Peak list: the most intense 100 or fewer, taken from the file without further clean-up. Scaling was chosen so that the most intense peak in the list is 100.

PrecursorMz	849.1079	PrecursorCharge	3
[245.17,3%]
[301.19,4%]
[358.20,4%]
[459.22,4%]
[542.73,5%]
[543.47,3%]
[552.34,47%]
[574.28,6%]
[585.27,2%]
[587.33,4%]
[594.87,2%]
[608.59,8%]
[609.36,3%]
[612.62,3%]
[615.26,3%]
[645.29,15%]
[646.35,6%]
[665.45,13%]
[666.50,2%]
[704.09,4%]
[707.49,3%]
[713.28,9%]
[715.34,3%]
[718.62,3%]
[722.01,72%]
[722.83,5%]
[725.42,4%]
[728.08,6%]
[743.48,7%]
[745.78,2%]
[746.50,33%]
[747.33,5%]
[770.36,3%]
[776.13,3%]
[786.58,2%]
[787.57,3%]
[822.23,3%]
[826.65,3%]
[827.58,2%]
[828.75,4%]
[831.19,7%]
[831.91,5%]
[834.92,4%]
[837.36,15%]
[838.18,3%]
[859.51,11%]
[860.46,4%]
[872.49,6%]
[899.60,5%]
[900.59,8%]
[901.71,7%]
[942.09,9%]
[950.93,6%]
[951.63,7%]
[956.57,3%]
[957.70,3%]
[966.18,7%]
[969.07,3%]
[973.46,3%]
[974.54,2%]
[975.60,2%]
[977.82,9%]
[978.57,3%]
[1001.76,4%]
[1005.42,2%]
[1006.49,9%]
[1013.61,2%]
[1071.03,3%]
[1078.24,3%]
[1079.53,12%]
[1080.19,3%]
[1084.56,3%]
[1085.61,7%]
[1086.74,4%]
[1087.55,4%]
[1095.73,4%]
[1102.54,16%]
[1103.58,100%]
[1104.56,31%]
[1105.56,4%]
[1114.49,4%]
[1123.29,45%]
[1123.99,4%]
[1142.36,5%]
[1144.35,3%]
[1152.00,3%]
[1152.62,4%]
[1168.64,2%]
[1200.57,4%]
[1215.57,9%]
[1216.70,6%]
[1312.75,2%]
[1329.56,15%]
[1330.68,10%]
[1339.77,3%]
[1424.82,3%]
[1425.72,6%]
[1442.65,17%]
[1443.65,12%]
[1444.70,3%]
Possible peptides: unidentified

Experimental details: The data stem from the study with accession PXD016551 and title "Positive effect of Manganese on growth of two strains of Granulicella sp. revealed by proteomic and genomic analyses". Sample from Granulicella sp. Sample conditions: strain: WH15; genome: CP042596; material: cells (cytosolic protein extract); time: day 4 of growth; medium: PSYL5 medium. The digest was prepared with trypsin. Acquired on LTQ Orbitrap Velos with CID. Expect fragment mass errors of up to 0.5 m/z.